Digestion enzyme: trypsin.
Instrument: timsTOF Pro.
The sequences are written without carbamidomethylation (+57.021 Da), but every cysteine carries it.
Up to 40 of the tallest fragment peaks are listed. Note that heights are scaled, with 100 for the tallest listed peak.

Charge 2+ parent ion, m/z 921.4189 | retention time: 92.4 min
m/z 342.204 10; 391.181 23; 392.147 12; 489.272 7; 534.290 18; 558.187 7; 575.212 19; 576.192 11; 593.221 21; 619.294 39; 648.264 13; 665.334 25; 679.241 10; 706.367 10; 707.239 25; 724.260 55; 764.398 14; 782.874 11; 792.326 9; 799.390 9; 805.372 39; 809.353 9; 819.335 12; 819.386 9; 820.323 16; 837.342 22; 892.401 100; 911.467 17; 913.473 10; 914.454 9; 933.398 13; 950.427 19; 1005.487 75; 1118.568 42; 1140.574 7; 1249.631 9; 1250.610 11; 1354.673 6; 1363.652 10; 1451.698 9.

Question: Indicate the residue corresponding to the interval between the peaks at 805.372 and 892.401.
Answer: A gap of 87.029 fits serine (S), residue mass 87.032.

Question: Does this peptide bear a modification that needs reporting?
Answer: Yes, it bears oxidation on M6.

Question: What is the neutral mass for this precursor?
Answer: 1840.823 Da, which is the difference m/z − 1.00728 multiplied by 2.

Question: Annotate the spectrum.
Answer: y3 391.181; b3 392.147; y5 619.294; b6-NH3 707.239; b6 724.260; y6 805.372; a7 809.353; b7-H2O 819.335; b7-NH3 820.323; b7 837.342; y7 892.401; b8-NH3 933.398; b8 950.427; y8 1005.487; y9 1118.568

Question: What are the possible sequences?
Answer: DEFANM(ox)LISWDIDEK
Confidence in the match: 99%
Close rivals: -
Likely interfering peptide: LDLFTNDIFVMSVNSK (2+, m/z 921.97): b3 342.204; b4 489.272; y5 534.290; y7 764.398; b7 819.386; y8 911.467; y12 1354.673